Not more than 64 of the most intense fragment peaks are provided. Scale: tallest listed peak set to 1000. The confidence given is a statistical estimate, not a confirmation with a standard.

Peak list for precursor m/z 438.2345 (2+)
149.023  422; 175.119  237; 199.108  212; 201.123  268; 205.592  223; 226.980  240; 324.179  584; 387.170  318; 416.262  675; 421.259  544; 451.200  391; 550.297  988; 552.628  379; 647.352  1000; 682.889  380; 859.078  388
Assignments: [(175.119, "y1 +R"), (421.259, "y3 +FV"), (550.297, "y4 +E"), (647.352, "y5 +P"), (324.179, "y5++"), (201.123, "a2")]
Candidate peptides:
1. LDPEFVR - 95%
Modifications: none
Chemical formula: C40H62N10O12
Precursor error: -0.5 ppm
Explained intensity: 50%
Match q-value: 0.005
Neutral mass: 874.454 Da
Order not shown by the fragments: L1-D2, F5-V6

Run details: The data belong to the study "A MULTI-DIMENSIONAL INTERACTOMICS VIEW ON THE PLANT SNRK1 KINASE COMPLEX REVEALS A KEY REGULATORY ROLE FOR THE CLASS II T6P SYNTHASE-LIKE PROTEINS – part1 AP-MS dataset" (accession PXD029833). The analysed material came from Arabidopsis thaliana. Digested with trypsin.